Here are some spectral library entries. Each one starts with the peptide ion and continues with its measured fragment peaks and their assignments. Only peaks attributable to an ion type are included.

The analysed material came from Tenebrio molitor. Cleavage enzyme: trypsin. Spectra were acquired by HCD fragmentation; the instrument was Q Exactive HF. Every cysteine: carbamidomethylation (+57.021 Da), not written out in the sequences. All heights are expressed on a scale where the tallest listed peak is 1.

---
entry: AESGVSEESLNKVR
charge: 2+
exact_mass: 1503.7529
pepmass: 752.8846
mzs: [1061.559, 845.484, 201.087, 652.844, 716.442, 974.527, 173.092, 1304.683, 416.214, 531.286, 327.131, 345.139, 175.119, 516.326, 609.328, 244.129, 1160.627, 1217.652, 274.187, 1043.550, 288.119, 444.209, 129.102, 629.408, 402.282, 580.818, 744.379, 743.882, 644.338, 217.082, 315.166, 426.198, 643.842, 331.162, 270.109, 708.863, 708.365, 956.514, 226.119, 373.173, 828.463, 145.061, 274.104, 1287.666, 487.768, 827.475, 642.271, 699.416, 297.157, 199.072, 1286.671, 256.093, 157.097, 513.234, 522.775, 187.108, 522.279, 414.245, 600.321, 478.764]
intensities: [1.00, 0.31, 0.30, 0.27, 0.26, 0.25, 0.22, 0.19, 0.17, 0.17, 0.16, 0.14, 0.14, 0.11, 0.10, 0.10, 0.10, 0.10, 0.08, 0.07, 0.07, 0.07, 0.07, 0.06, 0.06, 0.06, 0.05, 0.05, 0.05, 0.05, 0.04, 0.04, 0.04, 0.03, 0.03, 0.03, 0.03, 0.03, 0.03, 0.02, 0.02, 0.02, 0.02, 0.02, 0.02, 0.02, 0.02, 0.02, 0.02, 0.02, 0.02, 0.02, 0.02, 0.02, 0.02, 0.01, 0.01, 0.01, 0.01, 0.01]
label: ["y9", "y7", "b2", "y12(2+)", "y6", "y8", "a2", "y12", "a5", "y9(2+)", "b4-H2O", "b4", "y1", "y4", "y11(2+)", "int. SGV", "y10", "y11", "y2", "y9-H2O", "b3", "b5", "int. GV-CO", "y5", "y3", "y10(2+)", "parent-H2O(2+) iso1", "parent-H2O(2+)", "y12-H2O(2+) iso1", "int. ES", "int. SLN", "b5-H2O", "y12-H2O(2+)", "int. SGVS", "b3-H2O", "y13-H2O(2+) iso1", "y13-H2O(2+)", "y8-H2O", "int. SGV-H2O", "int. ESGV", "y7-NH3", "int. SG", "int. ESG", "y12-NH3", "y8(2+)", "y7-H2O", "b7-H2O", "y6-NH3", "int. SLN-H2O", "int. ES-H2O", "y12-H2O", "int. ESG-H2O", "int. GV", "b6-H2O", "y9-NH3(2+)", "int. VS", "y9-H2O(2+)", "y7-H2O(2+)", "y11-H2O(2+)", "y8-H2O(2+)"]
Posterior probability: 0.99

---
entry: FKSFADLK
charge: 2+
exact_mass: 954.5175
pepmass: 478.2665
mzs: [129.102, 120.081, 147.113, 680.362, 260.197, 130.087, 276.170, 421.172, 375.227, 242.187, 593.335, 808.467, 446.264]
intensities: [1.00, 0.45, 0.29, 0.28, 0.20, 0.17, 0.08, 0.08, 0.03, 0.03, 0.03, 0.03, 0.03]
label: ["y1-H2O", "imm. F", "y1", "y6", "y2", "y1-NH3", "b2", "int. SFAD", "y3", "y2-H2O", "y5", "y7", "y4"]
Posterior probability: 0.99

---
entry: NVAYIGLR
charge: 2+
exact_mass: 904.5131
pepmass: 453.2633
mzs: [692.410, 186.124, 175.119, 136.076, 621.374, 214.118, 158.093, 345.224, 458.306, 285.159, 267.150, 288.204, 328.195]
intensities: [1.00, 0.95, 0.83, 0.65, 0.35, 0.27, 0.25, 0.16, 0.14, 0.10, 0.09, 0.09, 0.06]
label: ["y6", "a2", "y1", "imm. Y", "y5", "b2", "y1-NH3", "y3", "y4", "b3", "b3-H2O", "y2", "y3-NH3"]
Posterior probability: 0.99